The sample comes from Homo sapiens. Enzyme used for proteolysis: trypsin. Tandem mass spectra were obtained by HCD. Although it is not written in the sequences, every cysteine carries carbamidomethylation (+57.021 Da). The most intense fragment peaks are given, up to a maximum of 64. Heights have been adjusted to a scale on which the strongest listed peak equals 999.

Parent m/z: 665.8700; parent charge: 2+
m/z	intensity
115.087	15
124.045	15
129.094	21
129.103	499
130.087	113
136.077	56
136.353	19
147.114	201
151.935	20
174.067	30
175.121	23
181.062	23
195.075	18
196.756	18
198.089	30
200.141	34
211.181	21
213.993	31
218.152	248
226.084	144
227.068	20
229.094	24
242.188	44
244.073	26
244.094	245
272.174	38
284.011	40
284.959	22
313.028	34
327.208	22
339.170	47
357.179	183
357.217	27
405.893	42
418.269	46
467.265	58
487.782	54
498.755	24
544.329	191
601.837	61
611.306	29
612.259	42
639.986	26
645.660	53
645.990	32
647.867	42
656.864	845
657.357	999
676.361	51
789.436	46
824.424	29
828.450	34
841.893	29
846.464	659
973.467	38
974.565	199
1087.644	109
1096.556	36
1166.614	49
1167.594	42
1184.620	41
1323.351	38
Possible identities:
1) QDLKGLEETVAK	0.99
Modified residues: none | Formula: C57H99N15O21 | Monoisotopic mass: 1329.7140 Da | Explained intensity: 85% | Cleavages seen: 9 of 11
Annotation: 129.103 [y1-H2O] | 130.087 [y1-NH3] | 147.114 [y1] | 200.141 [y2-H2O] | 218.152 [y2] | 226.084 [b2-H2O] | 227.068 [b2-NH3] | 242.188 [int. LK] | 244.094 [b2] | 339.170 [b3-H2O] | 357.179 [b3] | 357.217 [int. DLK] | 418.269 [y4] | 467.265 [b4-H2O] | 487.782 [y9++] | 498.755 [b9-H2O++] | 544.329 [y10++] | 601.837 [y11++] | 656.864 [p-H2O++] | 657.357 [p-NH3++] | 676.361 [y6] | 789.436 [y7] | 828.450 [y8-H2O] | 846.464 [y8] | 974.565 [y9] | 1087.644 [y10] | 1096.556 [b10-NH3] | 1166.614 [b11-H2O] | 1167.594 [b11-NH3] | 1184.620 [b11]